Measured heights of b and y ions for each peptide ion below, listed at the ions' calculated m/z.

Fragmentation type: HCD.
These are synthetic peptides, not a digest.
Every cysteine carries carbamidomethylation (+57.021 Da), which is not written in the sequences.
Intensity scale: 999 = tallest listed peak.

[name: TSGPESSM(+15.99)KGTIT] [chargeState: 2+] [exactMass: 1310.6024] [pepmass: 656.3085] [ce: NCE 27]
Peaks
120.066[159] "y1"
189.087[209] "b2"
233.150[433] "y2"
246.108[28] "b3"
334.197[10] "y3"
343.161[33] "b4"
391.219[19] "y4"
472.204[162] "b5"
485.232[22] "y9^2+"
489.713[58] "b10^2+"
519.314[107] "y5"
533.758[971] "y10^2+"
540.237[426] "b11^2+"
559.236[59] "b6"
562.269[999] "y11^2+"
596.779[410] "b12^2+"
605.785[133] "y12^2+"
646.268[23] "b7"
666.349[79] "y6"
753.381[272] "y7"
793.303[28] "b8"
840.413[360] "y8"
921.398[52] "b9"
969.456[89] "y9"
978.420[99] "b10"
1066.509[112] "y10"
1079.467[514] "b11"
1123.530[204] "y11"
1192.551[59] "b12"
1210.562[11] "y12"

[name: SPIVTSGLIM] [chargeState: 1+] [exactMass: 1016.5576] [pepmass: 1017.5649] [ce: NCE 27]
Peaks
185.092[55] "b2"
263.142[69] "y2"
298.176[369] "b3"
397.245[433] "b4"
498.292[320] "b5"
585.324[118] "b6"
621.328[134] "y6"
642.346[379] "b7"
720.396[87] "y7"
755.430[999] "b8"
868.514[517] "b9"

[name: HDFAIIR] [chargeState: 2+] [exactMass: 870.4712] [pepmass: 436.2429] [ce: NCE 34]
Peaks
175.119[377] "y1"
253.093[678] "b2"
288.203[62] "y2"
400.162[65] "b3"
401.287[79] "y3"
471.199[120] "b4"
472.324[214] "y4"
584.283[85] "b5"
619.393[932] "y5"
697.367[11] "b6"
734.420[999] "y6"

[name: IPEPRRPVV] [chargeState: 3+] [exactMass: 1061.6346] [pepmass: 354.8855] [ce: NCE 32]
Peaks
118.086[21] "y1"
211.144[5] "b2"
217.155[10] "y2"
313.708[10] "y5^2+"
314.207[42] "y3"
362.235[766] "y6^2+"
426.756[73] "y7^2+"
470.309[26] "y4"
475.283[999] "y8^2+"
723.462[23] "y6"
852.505[6] "y7"

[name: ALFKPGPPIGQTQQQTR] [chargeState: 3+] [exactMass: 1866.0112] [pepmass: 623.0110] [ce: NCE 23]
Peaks
175.119[58] "y1"
185.128[484] "b2"
266.646[12] "y4^2+"
276.167[264] "y2"
330.675[30] "y5^2+"
332.197[129] "b3"
356.213[167] "b7^2+"
381.199[166] "y6^2+"
404.225[141] "y3"
404.739[385] "b8^2+"
445.228[89] "y7^2+"
460.292[87] "b4"
461.281[93] "b9^2+"
473.739[159] "y8^2+"
489.792[58] "b10^2+"
532.284[240] "y4"
553.821[64] "b11^2+"
578.807[53] "y10^2+"
604.345[119] "b12^2+"
614.366[91] "b6"
627.333[91] "y11^2+"
660.342[328] "y5"
668.375[28] "b13^2+"
704.371[603] "y13^2+"
711.419[56] "b7"
732.404[44] "b14^2+"
761.390[410] "y6"
768.418[182] "y14^2+"
796.433[44] "b15^2+"
841.952[999] "y15^2+"
889.449[135] "y7"
921.556[232] "b9"
946.470[483] "y8"
978.577[124] "b10"
1059.554[49] "y9"
1106.636[70] "b11"
1156.607[33] "y10"
1207.683[31] "b12"

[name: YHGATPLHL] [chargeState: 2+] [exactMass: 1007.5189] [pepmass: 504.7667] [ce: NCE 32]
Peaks
132.102[12] "y1"
269.161[796] "y2"
301.130[999] "b2"
314.148[24] "b6^2+"
358.151[102] "b3"
382.245[36] "y3"
423.235[540] "y8^2+"
429.188[75] "b4"
439.219[59] "b8^2+"
479.298[347] "y4"
530.236[166] "b5"
580.345[65] "y5"
627.289[29] "b6"
651.382[33] "y6"
708.404[521] "y7"
740.373[307] "b7"
845.463[22] "y8"

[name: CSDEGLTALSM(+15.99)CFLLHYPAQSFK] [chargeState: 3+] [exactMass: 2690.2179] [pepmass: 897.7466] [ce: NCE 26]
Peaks
147.113[273] "y1"
248.070[304] "b2"
294.181[56] "y2"
363.097[493] "b3"
381.213[88] "y3"
492.139[300] "b4"
549.161[113] "b5"
662.245[254] "b6"
677.362[426] "y6"
763.293[64] "b7"
829.397[76] "y13^2+"
840.425[288] "y7"
872.913[551] "y14^2+"
929.455[399] "y15^2+"
964.974[535] "y16^2+"
1015.497[999] "y17^2+"
1100.550[531] "y19^2+"
1222.585[289] "y21^2+"
1744.819[77] "y14"

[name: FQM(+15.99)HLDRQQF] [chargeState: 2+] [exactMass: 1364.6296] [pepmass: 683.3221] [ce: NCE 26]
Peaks
276.134[430] "b2"
294.145[206] "y2"
423.170[155] "b3"
536.753[661] "b8^2+"
545.759[999] "y8^2+"
560.229[240] "b4"
578.305[322] "y4"
600.783[858] "b9^2+"
609.788[246] "y9^2+"
693.331[442] "y5"
788.340[146] "b6"
806.416[317] "y6"
943.474[552] "y7"
1072.499[367] "b8"
1090.510[585] "y8"

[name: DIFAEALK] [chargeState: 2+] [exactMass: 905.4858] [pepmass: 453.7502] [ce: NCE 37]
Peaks
147.113[683] "y1"
229.118[412] "b2"
260.197[617] "y2"
331.234[629] "y3"
376.187[20] "b3"
460.277[338] "y4"
531.314[676] "y5"
678.382[999] "y6"

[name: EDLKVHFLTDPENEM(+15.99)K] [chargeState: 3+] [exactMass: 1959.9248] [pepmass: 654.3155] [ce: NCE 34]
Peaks
147.113[453] "y1"
245.077[161] "b2"
294.148[333] "y2"
358.161[44] "b3"
361.695[59] "b6^2+"
382.168[436] "y6^2+"
423.191[92] "y3"
435.229[139] "b7^2+"
486.256[38] "b4"
537.234[269] "y4"
599.809[55] "b10^2+"
648.335[97] "b11^2+"
666.276[161] "y5"
722.383[312] "b6"
763.329[999] "y6"
869.452[90] "b7"
878.356[101] "y7"
979.404[327] "y8"
1092.488[77] "y9"
1239.556[48] "y10"

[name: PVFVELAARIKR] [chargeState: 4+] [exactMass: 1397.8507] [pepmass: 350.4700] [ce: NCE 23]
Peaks
152.111[1] "y2^2+"
175.119[75] "y1"
197.128[155] "b2"
238.829[49] "y6^3+"
276.524[77] "y7^3+"
286.703[7] "y4^2+"
303.214[6] "y2"
319.538[3] "y8^3+"
322.222[184] "y5^2+"
344.197[218] "b3"
352.561[1] "y9^3+"
357.740[999] "y6^2+"
401.584[5] "y10^3+"
414.282[553] "y7^2+"
434.607[1] "y11^3+"
443.265[119] "b4"
478.804[88] "y8^2+"
528.338[8] "y9^2+"
572.308[74] "b5"
601.872[2] "y10^2+"
685.392[6] "b6"

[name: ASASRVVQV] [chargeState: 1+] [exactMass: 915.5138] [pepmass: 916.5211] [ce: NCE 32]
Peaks
159.076[88] "b2"
246.145[148] "y2"
317.146[218] "b4"
473.247[999] "b5"
572.315[255] "b6"
671.383[364] "b7"
687.415[174] "y6"
799.442[813] "b8"

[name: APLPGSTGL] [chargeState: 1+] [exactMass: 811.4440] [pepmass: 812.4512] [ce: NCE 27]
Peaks
169.097[20] "b2"
189.123[3] "y2"
282.181[20] "b3"
290.171[5] "y3"
377.203[7] "y4"
379.234[14] "b4"
434.225[7] "y5"
436.255[23] "b5"
523.287[34] "b6"
531.277[999] "y6"
624.335[42] "b7"
644.361[83] "y7"
681.357[19] "b8"
741.414[32] "y8"

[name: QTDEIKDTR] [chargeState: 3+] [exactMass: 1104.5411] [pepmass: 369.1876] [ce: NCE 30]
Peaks
175.119[312] "y1"
260.148[115] "y4^2+"
276.167[999] "y2"
316.690[128] "y5^2+"
381.211[18] "y6^2+"
391.194[388] "y3"
438.725[120] "y7^2+"
489.249[40] "y8^2+"
519.289[358] "y4"
632.373[86] "y5"
761.415[16] "y6"